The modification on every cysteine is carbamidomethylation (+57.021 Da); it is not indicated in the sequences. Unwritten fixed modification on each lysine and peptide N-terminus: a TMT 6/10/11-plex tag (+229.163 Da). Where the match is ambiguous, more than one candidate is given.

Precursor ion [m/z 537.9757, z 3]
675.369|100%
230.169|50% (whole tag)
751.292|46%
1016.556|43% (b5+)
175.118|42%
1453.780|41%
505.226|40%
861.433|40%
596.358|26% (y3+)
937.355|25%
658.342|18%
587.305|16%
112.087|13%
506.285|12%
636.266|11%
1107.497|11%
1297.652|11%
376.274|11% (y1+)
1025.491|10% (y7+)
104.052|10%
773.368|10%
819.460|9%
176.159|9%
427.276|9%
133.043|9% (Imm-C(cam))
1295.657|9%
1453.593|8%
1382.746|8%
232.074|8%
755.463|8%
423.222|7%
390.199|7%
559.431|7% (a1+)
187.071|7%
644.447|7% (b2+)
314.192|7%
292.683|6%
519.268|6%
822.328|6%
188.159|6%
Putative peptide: KGPCDGYK 90%
Modified residues: only the fixed ones | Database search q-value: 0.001 | Measured neutral mass: 1610.905 Da | Order not fixed by the main ion series: P3-D5, G6-Y7

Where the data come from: The specimen is from Nematostella vectensis. Proteolysis was carried out with trypsin. Acquisition was done on Q Exactive.